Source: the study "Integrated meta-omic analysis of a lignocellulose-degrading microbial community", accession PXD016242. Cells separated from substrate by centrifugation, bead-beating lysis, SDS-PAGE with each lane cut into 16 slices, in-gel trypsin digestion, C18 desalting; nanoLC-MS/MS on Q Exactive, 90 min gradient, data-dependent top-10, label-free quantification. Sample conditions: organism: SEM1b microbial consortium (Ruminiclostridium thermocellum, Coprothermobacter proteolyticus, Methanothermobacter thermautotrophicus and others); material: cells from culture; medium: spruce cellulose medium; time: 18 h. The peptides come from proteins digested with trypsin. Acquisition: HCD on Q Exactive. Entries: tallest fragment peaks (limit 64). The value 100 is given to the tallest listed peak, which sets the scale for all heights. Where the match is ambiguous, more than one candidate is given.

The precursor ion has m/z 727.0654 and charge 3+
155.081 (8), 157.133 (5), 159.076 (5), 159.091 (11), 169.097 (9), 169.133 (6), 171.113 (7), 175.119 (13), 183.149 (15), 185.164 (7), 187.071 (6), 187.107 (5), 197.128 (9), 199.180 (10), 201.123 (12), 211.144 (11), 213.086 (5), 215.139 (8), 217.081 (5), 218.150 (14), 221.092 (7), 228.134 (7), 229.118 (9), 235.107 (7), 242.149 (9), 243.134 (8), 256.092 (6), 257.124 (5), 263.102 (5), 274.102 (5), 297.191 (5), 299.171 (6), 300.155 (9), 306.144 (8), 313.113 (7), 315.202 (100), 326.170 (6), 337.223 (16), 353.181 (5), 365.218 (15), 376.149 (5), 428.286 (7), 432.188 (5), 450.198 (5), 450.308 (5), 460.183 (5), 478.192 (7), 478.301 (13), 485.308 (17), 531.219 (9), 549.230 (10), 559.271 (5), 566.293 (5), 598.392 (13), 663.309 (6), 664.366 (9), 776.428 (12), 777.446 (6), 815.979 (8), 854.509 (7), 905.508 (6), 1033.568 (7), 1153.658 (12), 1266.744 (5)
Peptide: GDTGFAPGPILGELQQIGIPAK
Probability correct: 99%
Mods: none | Error: +2.7 ppm | Explained intensity: 66% | Bonds covered: 11 of 21 | From protein: Large ribosomal subunit protein uL10 (rpl10, O27717) | Location: 124-145
Fragment assignments: 218.150 -> y2, 315.202 -> y3, 428.286 -> y4, 485.308 -> y5, 598.392 -> y6, 854.509 -> y8, 1153.658 -> y11, 1266.744 -> y12, 815.979 -> y16 2+, 274.102 -> b3, 478.192 -> b5, 549.230 -> b6, 201.123 -> y2-NH3, 297.191 -> y3-H2O, 256.092 -> b3-H2O, 313.113 -> b4-H2O, 460.183 -> b5-H2O, 531.219 -> b6-H2O, 450.198 -> a5, 155.081 -> internal PG, 159.076 -> internal TG, 169.097 -> internal AP, 171.113 -> internal LG, 183.149 -> internal PI-CO, 187.071 -> internal GE, 211.144 -> internal PI, 215.139 -> internal EL-CO, 217.081 -> internal DT, 242.149 -> internal LQ, 243.134 -> internal EL, 257.124 -> internal QQ, 299.171 -> internal QIG, 300.155 -> internal LGE, 306.144 -> internal TGF, 365.218 -> internal PGPI, 478.301 -> internal PGPIL